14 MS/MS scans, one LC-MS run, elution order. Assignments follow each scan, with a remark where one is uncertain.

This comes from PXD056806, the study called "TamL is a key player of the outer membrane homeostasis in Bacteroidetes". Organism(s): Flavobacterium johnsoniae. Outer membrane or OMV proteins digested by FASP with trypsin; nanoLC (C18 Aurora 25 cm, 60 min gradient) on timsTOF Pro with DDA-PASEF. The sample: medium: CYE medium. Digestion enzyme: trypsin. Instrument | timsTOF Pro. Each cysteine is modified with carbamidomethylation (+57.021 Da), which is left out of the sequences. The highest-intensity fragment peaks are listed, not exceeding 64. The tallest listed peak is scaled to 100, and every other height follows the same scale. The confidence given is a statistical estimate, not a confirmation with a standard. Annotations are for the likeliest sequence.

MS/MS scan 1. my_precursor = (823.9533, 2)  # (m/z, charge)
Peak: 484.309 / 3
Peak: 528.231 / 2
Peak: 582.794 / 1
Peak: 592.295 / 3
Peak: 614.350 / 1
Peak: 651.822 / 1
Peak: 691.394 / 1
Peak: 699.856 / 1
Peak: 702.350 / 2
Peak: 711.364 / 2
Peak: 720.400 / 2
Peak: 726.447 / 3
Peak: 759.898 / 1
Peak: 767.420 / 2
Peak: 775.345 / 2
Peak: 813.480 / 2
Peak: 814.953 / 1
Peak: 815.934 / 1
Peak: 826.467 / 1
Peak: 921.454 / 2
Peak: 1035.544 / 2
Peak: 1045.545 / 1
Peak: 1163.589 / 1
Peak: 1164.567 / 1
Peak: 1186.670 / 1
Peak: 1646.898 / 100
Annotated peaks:
592.295	y5
720.400	y6 +K
921.454	y8 +SN
1163.589	y10 +EL
767.420	y13(2+) +LKE
484.309	b4
726.447	b6 +EL
813.480	b7 +S
702.350	y12-17(2+)
814.953	precursor-18(2+)
1646.898	precursor
Peptide: LLKEELSNKESQTK 0.90
Error: +2.1 ppm
Intensity explained: 85%
Cleavages seen: 6 of 13

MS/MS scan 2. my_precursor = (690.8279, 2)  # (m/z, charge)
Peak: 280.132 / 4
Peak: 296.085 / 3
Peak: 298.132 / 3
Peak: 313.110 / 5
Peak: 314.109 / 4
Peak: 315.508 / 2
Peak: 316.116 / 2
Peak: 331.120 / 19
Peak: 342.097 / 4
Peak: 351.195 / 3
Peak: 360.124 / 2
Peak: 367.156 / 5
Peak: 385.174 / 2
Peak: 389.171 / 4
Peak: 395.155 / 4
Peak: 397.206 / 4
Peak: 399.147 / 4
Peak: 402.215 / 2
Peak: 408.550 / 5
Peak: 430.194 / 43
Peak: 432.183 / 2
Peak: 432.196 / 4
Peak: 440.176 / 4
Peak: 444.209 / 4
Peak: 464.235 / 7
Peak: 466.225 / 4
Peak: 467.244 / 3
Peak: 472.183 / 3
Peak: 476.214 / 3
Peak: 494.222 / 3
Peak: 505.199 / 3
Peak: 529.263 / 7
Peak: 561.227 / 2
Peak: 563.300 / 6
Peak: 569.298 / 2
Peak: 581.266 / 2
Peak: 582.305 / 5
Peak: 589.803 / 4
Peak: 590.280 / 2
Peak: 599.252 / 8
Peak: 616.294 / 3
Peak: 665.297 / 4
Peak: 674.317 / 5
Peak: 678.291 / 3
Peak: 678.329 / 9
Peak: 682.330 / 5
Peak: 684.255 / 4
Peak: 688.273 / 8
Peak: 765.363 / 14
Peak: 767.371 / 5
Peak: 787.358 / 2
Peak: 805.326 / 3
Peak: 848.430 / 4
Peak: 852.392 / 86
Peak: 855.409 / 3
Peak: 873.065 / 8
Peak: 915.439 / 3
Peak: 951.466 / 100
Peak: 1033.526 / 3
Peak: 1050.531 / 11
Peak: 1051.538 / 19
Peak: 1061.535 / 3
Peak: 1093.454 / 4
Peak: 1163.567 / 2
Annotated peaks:
464.235	y4
563.300	y5 +V
678.329	y6 +D
765.363	y7 +S
852.392	y8 +S
951.466	y9 +V
1050.531	y10 +V
589.803	y11(2+) +Q
430.194	b4
529.263	b5 +V
616.294	b6 +S
313.110	b3-18
Peptide: DSQVVSSDVTSEK 0.99
Error: -0.3 ppm
Intensity explained: 57%
Cleavages seen: 8 of 12

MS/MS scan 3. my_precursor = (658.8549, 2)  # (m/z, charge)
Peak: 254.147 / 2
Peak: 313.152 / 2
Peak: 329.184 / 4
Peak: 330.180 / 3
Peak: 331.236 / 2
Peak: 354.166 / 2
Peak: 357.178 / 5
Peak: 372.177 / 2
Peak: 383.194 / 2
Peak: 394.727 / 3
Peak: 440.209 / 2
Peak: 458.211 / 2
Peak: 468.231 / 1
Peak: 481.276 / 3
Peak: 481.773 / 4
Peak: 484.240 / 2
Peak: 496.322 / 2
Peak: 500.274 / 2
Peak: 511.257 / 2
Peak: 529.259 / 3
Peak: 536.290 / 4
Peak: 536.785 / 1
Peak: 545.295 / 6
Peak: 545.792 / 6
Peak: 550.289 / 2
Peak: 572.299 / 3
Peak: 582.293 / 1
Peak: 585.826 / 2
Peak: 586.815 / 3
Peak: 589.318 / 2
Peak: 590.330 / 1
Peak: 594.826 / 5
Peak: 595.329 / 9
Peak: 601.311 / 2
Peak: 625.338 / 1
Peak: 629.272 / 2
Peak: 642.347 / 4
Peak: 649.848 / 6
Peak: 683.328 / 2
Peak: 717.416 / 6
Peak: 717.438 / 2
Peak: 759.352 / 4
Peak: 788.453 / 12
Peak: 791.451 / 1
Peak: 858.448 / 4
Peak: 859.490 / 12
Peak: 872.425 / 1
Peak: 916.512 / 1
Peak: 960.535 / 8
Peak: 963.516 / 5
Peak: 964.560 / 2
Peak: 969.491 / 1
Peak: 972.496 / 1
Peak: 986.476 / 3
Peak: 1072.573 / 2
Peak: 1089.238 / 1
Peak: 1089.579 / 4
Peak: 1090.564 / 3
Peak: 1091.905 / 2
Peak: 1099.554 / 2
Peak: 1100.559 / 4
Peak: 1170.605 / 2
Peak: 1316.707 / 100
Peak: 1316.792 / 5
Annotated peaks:
331.236	y3 +IAK
589.318	y5 +EE
717.416	y6 +K
788.453	y7 +A
394.727	y7(2+)
859.490	y8 +A
960.535	y9 +T
1089.579	y10 +E
545.295	y10(2+)
594.826	y11(2+) +V
357.178	b4
529.259	b6 +TA
986.476	b10
1099.554	b11 +I
550.289	b11(2+)
1170.605	b12 +A
572.299	y5-17
1072.573	y10-17
536.290	y10-18(2+)
536.785	y10-17(2+)
585.826	y11-18(2+)
440.209	b5-18
511.257	b6-18
582.293	b7-18
329.184	a4
649.848	precursor-18(2+)
1316.707	precursor
354.166	int EEI-18
372.177	int EEI
500.274	int KEEI
Peptide: GAVETAAKEEIAK 0.99
Error: -2.4 ppm
Intensity explained: 70%
Cleavages seen: 10 of 12

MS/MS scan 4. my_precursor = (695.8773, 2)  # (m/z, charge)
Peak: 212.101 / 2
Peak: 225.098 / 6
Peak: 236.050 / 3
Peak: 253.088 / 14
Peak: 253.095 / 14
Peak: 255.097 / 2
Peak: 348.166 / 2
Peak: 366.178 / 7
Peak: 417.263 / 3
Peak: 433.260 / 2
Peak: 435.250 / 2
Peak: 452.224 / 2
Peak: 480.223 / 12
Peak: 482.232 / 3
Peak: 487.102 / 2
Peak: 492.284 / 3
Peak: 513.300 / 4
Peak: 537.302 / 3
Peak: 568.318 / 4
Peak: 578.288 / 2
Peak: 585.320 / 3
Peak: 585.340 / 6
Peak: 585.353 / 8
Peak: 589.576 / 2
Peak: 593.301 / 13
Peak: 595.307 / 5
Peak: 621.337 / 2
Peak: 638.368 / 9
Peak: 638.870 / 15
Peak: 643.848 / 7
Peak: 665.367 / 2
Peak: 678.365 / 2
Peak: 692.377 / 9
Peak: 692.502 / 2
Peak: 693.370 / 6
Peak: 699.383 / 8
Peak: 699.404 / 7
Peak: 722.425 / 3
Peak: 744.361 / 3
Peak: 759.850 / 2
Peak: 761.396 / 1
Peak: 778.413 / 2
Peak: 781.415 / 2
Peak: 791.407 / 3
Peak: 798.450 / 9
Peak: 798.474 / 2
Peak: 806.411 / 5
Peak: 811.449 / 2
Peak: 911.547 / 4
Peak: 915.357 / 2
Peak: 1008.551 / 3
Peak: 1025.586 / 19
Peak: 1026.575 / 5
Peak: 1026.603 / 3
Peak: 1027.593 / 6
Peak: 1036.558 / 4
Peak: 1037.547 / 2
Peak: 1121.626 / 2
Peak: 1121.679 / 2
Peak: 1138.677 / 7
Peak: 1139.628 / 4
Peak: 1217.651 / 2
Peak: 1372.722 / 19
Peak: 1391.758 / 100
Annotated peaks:
417.263	y3 +NKR
585.353	y5 +PA
699.383	y6 +N
798.450	y7 +V
911.547	y8 +L
1025.586	y9 +N
513.300	y9(2+)
1138.677	y10 +I
638.368	y11(2+) +H
253.095	b2 +DH
366.178	b3 +I
480.223	b4 +N
593.301	b5 +L
692.377	b6 +V
806.411	b7 +N
568.318	y5-17
1008.551	y9-17
1121.626	y10-17
348.166	b3-18
225.098	a2
452.224	a4
Peptide: DHINLVNPANKR 0.99
Error: -5.5 ppm
Intensity explained: 36%
Cleavages seen: 8 of 11

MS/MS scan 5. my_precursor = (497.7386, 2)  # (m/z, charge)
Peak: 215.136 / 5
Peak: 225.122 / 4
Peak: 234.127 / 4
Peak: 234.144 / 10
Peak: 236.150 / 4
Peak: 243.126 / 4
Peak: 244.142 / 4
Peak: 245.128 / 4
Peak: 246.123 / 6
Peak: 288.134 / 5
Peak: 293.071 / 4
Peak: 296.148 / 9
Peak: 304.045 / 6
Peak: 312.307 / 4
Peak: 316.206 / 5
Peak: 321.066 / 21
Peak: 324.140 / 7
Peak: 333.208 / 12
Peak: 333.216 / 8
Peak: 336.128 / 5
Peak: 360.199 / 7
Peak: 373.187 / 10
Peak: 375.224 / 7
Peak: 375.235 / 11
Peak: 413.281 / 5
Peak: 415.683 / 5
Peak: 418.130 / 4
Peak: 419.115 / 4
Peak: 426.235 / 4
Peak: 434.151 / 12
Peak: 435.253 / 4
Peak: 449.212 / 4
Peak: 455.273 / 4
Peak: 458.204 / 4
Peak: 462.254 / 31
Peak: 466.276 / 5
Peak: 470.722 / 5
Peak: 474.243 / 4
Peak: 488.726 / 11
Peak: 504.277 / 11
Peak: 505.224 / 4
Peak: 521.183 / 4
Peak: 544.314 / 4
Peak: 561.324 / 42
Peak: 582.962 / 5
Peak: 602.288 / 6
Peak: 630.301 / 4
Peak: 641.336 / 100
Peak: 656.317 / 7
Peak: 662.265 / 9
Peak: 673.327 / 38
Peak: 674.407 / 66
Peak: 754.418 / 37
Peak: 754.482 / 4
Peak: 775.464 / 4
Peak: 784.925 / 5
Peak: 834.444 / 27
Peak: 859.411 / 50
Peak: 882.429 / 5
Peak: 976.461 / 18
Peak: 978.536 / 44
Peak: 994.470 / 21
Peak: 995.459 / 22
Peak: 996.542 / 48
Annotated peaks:
234.144	y2 +SK
333.216	y3 +V
462.254	y4 +E
561.324	y5 +V
674.407	y6 +L
834.444	y7 +C
321.066	b2 +CC
434.151	b3 +L
662.265	b5 +VE
293.071	a2
488.726	precursor-18(2+)
994.470	precursor
373.187	int CLV
Peptide: CCLVEVSK 0.99
Error: +0.3 ppm
Intensity explained: 32%
Cleavages seen: 6 of 7

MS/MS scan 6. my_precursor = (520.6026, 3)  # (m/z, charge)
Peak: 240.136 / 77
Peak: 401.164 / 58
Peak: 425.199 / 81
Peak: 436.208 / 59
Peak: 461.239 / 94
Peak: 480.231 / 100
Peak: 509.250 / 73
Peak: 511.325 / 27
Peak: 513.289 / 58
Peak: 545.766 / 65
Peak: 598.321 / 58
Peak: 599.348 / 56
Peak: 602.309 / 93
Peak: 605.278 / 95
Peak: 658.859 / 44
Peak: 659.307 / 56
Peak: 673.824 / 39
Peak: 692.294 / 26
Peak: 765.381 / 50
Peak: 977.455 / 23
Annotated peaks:
605.278	y5
977.455	y8 +EKD
545.766	y9(2+) +L
602.309	y10(2+) +L
658.859	y11(2+) +L
480.231	y8-18(2+)
Peptide: NELLLEKDETAER 0.90
Error: +1.3 ppm
Intensity explained: 34%
Cleavages seen: 5 of 12

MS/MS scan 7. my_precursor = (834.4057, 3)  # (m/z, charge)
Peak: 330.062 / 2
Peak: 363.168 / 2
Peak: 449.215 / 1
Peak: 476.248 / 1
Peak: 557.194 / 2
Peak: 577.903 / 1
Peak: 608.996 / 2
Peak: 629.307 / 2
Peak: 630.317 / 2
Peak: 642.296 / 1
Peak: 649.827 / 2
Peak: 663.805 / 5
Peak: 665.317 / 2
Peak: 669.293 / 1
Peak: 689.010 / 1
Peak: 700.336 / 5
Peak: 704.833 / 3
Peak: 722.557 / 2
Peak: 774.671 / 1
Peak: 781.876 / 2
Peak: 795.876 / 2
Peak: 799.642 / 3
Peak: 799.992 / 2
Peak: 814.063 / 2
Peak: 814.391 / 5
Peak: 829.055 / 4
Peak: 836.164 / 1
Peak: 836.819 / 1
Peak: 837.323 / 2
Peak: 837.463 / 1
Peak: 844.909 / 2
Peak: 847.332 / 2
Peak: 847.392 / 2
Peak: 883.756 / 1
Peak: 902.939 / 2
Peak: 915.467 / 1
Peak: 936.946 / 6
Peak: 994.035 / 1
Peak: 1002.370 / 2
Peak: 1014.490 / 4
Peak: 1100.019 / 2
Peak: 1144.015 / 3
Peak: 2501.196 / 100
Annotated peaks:
629.307	y5
700.336	y6 +A
814.391	y7 +N
663.805	b12(2+)
936.946	b17(2+)
704.833	b13-17(2+)
Peptide: AGANYNINEKHNVYVNAGFYSR 0.60; else other 0.40

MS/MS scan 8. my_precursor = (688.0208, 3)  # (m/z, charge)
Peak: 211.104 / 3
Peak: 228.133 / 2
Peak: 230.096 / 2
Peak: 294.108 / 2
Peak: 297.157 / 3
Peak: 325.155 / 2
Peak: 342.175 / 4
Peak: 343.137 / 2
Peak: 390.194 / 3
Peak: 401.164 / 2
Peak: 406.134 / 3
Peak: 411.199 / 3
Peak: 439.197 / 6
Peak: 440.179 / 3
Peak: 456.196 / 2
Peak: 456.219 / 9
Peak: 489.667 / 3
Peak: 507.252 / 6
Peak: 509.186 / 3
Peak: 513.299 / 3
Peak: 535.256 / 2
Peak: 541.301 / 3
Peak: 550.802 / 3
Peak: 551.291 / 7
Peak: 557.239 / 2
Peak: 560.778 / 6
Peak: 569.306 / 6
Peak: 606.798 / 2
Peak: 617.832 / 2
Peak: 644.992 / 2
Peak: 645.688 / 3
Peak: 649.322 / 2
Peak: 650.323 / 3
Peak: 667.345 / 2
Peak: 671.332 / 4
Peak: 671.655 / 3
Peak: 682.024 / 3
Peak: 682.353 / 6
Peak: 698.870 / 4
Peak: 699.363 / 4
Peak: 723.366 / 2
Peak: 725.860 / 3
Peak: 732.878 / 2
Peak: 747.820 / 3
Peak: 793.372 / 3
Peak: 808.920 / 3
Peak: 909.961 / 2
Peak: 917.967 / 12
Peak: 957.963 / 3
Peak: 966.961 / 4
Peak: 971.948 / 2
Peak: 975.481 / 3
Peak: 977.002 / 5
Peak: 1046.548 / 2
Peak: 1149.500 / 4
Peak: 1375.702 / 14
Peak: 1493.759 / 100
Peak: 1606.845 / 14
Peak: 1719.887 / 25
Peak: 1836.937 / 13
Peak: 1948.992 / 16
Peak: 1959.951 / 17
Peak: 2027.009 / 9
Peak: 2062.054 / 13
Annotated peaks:
560.778	y9(2+)
698.870	y11(2+) +YI
1493.759	y12 +P
1606.845	y13 +L
917.967	y15(2+) +NN
1948.992	y16 +N
228.133	b2 +IN
342.175	b3 +N
456.219	b4 +N
569.306	b5 +L
211.104	b2-17
325.155	b3-17
439.197	b4-17
551.291	b5-18
649.322	b6-17
682.024	precursor-18(3+)
682.353	precursor-17(3+)
2062.054	precursor
343.137	int NNN
Peptide: INNNLPYIESERETTIR 0.90
Error: -4.1 ppm
Intensity explained: 53%
Cleavages seen: 7 of 16

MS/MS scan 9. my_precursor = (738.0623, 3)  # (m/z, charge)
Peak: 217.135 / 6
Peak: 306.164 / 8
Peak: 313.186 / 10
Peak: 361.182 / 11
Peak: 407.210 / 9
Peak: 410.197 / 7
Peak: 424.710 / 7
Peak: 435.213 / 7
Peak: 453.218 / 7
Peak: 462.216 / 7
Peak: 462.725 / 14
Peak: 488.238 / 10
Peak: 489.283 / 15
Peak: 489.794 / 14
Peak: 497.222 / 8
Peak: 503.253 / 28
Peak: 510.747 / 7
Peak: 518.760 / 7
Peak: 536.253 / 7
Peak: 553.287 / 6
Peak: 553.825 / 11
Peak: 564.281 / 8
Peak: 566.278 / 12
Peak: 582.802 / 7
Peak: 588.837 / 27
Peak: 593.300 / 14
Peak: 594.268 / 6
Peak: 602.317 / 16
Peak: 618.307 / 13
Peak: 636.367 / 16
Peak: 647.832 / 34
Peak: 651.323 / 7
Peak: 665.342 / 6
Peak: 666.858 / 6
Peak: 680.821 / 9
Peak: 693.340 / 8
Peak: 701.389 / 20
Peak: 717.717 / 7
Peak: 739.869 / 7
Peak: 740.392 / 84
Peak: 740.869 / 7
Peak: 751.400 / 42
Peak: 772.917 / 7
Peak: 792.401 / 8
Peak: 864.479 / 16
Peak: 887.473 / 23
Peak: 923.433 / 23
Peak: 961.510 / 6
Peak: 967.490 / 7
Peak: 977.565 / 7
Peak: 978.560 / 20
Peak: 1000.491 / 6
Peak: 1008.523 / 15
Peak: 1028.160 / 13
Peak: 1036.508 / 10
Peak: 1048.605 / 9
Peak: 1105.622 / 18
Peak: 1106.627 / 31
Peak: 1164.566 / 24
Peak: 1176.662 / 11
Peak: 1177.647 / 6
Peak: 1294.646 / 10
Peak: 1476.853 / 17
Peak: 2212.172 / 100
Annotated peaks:
636.367	y5
751.400	y6 +D
864.479	y7 +L
977.565	y8 +L
489.283	y8(2+)
1048.605	y9 +A
1105.622	y10 +G
1176.662	y11 +A
588.837	y11(2+)
651.323	b7
923.433	b10 +QSG
462.216	b10(2+)
1036.508	b11 +I
518.760	b11(2+)
1164.566	b13 +AG
582.802	b13(2+)
618.307	b14(2+) +A
772.917	y15-17(2+)
424.710	b9-18(2+)
453.218	b10-18(2+)
1008.523	a11
2212.172	precursor
313.186	int IAGA
Peptide: GGTIHNAQSGIAGALLDDKFVK 0.90
Error: +0.1 ppm
Intensity explained: 43%
Cleavages seen: 9 of 21

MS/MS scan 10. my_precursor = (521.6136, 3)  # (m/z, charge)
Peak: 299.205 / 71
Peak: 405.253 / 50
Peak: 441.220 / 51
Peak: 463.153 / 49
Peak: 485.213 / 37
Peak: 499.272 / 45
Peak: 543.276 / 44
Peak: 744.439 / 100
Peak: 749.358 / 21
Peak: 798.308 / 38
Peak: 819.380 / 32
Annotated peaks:
819.380	y7
441.220	y12(3+)
299.205	b3 +LKG
744.439	b7
463.153	int EDMS
Peptide: LKGFNLAIEDMSPK 0.60; else other 0.40

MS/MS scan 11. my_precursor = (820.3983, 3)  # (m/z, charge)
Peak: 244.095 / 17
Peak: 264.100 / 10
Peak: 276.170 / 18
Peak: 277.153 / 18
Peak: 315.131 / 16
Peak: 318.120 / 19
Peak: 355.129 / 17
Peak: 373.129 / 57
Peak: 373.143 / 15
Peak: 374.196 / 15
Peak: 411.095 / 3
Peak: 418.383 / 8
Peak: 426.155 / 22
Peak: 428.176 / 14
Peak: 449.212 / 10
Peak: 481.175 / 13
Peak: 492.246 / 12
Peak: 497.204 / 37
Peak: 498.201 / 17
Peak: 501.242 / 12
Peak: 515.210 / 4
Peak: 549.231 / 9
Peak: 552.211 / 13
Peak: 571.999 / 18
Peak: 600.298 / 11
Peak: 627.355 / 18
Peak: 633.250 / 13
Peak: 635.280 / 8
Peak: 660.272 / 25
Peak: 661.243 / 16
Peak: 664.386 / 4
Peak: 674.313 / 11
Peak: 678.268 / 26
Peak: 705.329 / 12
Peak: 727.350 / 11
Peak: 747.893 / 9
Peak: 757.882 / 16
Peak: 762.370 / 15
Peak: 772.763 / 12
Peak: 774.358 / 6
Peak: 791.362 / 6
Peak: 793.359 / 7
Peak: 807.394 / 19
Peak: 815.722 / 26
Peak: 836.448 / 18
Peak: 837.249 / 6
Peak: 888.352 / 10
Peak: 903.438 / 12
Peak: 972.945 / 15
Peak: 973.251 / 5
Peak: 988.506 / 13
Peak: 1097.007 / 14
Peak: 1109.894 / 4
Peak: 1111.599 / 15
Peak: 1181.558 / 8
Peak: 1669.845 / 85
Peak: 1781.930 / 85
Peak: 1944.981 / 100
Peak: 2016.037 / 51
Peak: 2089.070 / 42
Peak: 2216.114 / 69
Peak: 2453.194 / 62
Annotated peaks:
501.242	y3 +YYR
727.350	y5 +PE
1781.930	y15
1944.981	y16 +Y
2016.037	y17 +A
373.129	b3 +EDQ
515.210	b5 +AA
678.268	b6 +Y
791.362	b7 +I
355.129	b3-18
426.155	b4-18
497.204	b5-18
660.272	b6-18
661.243	b6-17
315.131	int DQA
Peptide: EDQAAYIGVEVQGPFKPEYYR 0.90
Error: -3.0 ppm
Intensity explained: 38%
Cleavages seen: 7 of 20

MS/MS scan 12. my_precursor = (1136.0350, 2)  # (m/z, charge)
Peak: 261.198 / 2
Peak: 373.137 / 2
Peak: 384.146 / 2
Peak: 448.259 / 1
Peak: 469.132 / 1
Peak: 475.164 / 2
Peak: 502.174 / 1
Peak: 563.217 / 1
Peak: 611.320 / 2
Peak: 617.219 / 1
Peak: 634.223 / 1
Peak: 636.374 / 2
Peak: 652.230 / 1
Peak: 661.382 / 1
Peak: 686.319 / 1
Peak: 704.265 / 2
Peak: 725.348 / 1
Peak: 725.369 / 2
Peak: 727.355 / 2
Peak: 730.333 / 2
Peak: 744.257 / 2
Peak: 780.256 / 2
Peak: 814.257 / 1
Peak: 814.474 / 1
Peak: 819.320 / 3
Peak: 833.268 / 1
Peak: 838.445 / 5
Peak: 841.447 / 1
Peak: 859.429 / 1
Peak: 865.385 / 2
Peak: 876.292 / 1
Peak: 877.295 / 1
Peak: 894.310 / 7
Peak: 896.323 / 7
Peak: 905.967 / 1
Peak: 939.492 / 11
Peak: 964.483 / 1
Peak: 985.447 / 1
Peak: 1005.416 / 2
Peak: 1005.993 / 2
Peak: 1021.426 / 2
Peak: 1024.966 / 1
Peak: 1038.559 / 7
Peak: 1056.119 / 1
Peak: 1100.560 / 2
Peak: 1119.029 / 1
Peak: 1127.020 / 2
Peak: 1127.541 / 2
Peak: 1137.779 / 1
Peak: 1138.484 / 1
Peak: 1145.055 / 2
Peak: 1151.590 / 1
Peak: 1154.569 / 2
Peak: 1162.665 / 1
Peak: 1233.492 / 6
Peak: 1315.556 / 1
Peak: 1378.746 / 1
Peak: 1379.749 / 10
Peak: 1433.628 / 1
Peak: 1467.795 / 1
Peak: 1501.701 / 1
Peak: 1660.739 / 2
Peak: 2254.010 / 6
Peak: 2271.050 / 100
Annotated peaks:
448.259	y4
611.320	y5 +Y
725.369	y6 +N
838.445	y7 +L
939.492	y8 +T
1038.559	y9 +V
1005.993	y18(2+)
780.256	b7
894.310	b8 +N
1233.492	b11 +PEI
1433.628	b13 +VT
1660.739	b15 +LN
876.292	b8-18
877.295	b8-17
1315.556	b12-17
1127.020	precursor-18(2+)
2271.050	precursor
Peptide: MESDSTENPEIVTLNYGMLK 0.90
Error: +4.8 ppm
Intensity explained: 64%
Cleavages seen: 9 of 19

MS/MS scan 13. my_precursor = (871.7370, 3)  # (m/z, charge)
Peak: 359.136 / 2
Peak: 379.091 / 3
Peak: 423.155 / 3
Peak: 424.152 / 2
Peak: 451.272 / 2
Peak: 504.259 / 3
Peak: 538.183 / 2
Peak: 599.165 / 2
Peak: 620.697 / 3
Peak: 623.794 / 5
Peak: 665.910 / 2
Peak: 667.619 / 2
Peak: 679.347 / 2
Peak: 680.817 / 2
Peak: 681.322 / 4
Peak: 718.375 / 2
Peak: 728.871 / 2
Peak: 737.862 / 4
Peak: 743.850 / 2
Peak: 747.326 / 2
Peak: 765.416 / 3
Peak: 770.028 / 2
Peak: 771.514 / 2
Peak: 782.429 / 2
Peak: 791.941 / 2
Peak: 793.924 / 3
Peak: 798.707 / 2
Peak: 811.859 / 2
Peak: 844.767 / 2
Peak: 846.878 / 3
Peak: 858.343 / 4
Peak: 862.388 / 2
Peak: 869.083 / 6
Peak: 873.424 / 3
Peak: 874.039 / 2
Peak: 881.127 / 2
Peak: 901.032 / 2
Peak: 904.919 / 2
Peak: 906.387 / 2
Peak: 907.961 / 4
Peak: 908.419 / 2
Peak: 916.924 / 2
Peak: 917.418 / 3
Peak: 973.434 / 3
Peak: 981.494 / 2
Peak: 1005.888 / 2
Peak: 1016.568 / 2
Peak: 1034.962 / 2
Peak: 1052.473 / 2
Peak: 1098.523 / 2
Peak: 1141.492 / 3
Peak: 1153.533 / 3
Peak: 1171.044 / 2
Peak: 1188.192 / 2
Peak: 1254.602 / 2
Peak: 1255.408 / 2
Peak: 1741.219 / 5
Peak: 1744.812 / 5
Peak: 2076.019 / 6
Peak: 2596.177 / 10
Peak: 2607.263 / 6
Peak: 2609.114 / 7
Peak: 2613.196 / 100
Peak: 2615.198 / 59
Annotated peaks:
623.794	y10(2+)
680.817	y11(2+) +N
907.961	y15(2+)
981.494	y16(2+) +F
2076.019	y17 +N
1153.533	y19(2+) +DD
423.155	b4
538.183	b5 +D
2613.196	precursor
Peptide: YGSDDNFDIIINPDKGDMEIWR 0.90
Error: +1.5 ppm
Intensity explained: 38%
Cleavages seen: 7 of 21

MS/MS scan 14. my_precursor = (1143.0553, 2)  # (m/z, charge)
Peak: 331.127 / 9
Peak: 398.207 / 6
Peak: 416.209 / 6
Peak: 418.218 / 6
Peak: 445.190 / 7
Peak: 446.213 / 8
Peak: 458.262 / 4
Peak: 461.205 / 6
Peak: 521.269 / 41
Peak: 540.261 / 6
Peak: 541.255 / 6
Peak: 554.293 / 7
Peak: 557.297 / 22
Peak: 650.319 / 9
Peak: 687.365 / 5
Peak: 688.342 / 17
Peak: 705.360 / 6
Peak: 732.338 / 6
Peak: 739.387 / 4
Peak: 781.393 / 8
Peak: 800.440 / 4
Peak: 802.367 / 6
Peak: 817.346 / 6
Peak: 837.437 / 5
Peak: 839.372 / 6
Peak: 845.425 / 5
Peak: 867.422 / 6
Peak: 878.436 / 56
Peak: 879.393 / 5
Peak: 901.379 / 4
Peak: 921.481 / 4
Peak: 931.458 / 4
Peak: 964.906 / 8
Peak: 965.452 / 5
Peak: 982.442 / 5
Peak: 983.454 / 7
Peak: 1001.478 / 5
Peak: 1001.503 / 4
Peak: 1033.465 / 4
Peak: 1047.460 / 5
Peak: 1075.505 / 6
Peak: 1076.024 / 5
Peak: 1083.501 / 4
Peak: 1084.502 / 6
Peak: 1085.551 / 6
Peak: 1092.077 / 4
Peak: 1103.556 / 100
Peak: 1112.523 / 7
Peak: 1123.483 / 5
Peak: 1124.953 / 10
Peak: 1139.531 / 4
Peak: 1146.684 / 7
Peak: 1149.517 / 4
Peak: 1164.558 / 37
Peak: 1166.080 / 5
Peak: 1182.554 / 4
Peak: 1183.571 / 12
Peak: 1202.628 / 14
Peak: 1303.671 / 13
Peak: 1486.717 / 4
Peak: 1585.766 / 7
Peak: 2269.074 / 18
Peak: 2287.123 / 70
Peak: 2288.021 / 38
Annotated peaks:
521.269	y4
781.393	y6 +PY
878.436	y7 +P
1103.556	y9 +PQ
1202.628	y10 +V
1303.671	y11 +T
331.127	b3 +TDN
557.297	b5 +LL
982.442	b8 +FDY
1083.501	b9 +T
1182.554	b10 +V
540.261	b5-17
802.367	b7-17
1164.558	b10-18
1486.717	b13-18
732.338	int PPYPYN
Peptide: TDNLLFDYTVPQPPYPYNK 0.90
Error: -4.0 ppm
Intensity explained: 46%
Cleavages seen: 8 of 18